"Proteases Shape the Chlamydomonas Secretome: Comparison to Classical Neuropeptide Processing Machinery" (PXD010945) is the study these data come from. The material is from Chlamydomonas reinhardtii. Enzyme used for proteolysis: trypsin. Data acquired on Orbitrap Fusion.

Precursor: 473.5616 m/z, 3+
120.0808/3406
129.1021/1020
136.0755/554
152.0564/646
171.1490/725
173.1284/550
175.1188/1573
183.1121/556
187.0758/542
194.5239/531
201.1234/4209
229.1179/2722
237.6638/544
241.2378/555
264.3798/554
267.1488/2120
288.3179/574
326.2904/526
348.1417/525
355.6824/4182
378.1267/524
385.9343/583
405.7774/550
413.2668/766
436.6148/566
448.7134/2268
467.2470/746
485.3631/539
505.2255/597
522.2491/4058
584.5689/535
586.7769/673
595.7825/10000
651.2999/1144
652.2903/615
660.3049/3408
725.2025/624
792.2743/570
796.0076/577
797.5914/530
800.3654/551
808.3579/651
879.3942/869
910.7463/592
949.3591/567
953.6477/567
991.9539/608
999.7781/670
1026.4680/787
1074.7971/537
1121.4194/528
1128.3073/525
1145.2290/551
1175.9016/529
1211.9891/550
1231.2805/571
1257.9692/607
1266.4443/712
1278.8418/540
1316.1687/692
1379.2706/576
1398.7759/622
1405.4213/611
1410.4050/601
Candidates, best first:
- VEFFADESYRR 99%
Mods: none
Elemental formula: C64H91N17O20
Theoretical neutral mass: 1417.6626 Da
Intensity explained: 57%
Source protein: Pherophorin domain-containing protein (CHLRE_06g299150v5, A0A2K3DQU3)
Residues: 473-483
Organism: Chlamydomonas reinhardtii
Observed mass: 1417.663 Da
Stretches of unproven order: A5-D6, E7-R10
What each peak is: 175.1188 [y1] | 355.6824 [y5++] | 448.7134 [y7++] | 522.2491 [y8++] | 595.7825 [y9++] | 660.3049 [y10++] | 229.1179 [b2] | 808.3579 [y6-NH3] | 879.3942 [y7-NH3] | 1026.4680 [y8-NH3] | 586.7769 [y9-H2O++] | 651.2999 [y10-H2O++] | 201.1234 [a2] | 120.0808 [imm. F] | 136.0755 [imm. Y]